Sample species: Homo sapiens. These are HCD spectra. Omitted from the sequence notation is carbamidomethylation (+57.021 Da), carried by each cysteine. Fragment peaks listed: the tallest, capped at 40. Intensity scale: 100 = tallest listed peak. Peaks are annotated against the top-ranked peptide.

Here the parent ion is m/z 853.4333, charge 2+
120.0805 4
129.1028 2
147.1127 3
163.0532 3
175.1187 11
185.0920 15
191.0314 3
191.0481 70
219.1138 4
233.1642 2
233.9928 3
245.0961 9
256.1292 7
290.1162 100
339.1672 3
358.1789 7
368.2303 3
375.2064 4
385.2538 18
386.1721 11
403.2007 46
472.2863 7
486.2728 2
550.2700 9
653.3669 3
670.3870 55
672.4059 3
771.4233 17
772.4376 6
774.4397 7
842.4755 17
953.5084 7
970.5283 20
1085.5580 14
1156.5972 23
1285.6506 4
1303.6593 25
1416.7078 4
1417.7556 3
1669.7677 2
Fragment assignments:
175.12,y1
385.25,y3
472.29,y4
670.39,y6
842.48,y8
970.53,y9
1085.56,y10
1156.60,y11
1303.66,y12
191.05,b1
290.12,b2
403.20,b3
550.27,b4
368.23,y3-NH3
653.37,y6-NH3
953.51,y9-NH3
1285.65,y12-H2O
486.27,b4-CH4SO
163.05,a1
375.21,a3
185.09,int. SP
219.11,int. FA
120.08,F immonium
Leading candidate: (+43.01)-M(+15.99)VLFADQATPTSPIR - 0.99
Mass error: +0.9 ppm
Intensity explained: 83%
Residues whose order the peaks leave open: A8-T9, P10-T11, P13-I14